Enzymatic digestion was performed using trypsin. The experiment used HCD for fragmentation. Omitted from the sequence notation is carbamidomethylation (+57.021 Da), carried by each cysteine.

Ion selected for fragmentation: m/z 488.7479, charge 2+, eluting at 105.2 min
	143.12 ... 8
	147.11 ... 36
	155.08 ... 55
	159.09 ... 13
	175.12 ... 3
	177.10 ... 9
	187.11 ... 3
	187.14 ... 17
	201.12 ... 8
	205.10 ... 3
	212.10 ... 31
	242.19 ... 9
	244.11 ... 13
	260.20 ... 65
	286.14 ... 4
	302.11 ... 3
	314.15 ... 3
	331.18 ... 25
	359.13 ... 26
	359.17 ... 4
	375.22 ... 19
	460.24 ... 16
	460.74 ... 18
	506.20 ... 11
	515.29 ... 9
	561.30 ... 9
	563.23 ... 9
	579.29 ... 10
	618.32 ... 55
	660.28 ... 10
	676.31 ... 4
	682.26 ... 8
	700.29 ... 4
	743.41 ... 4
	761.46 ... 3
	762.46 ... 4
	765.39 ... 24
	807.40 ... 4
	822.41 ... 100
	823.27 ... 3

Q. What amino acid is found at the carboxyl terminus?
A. Lysine, symbol K.

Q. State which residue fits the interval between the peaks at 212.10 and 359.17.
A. The observed gap, 147.07, agrees with the residue mass of phenylalanine (F), 147.07.

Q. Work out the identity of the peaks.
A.
147.11,y1
155.08,b2
159.09,immonium W
177.10,internal GF-CO
205.10,internal GF
212.10,b3
242.19,y2-H2O
244.11,internal GW
260.20,y2
302.11,internal WD
331.18,a4
359.13,internal GWD
359.17,b4
375.22,y3
460.24,y8^2
460.74,y8^2 13C
506.20,internal FGWD
561.30,y4
618.32,y5
660.28,internal PGFGWD
765.39,y6
822.41,y7

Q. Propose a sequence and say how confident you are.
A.
#1 GPGFGWDLK, probability 99%

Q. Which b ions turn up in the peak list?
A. b2, b3 and b4.

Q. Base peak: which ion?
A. The ion y7 gives the peak at m/z 822.41; it corresponds to the last 7 residues (GFGWDLK), charge 1+.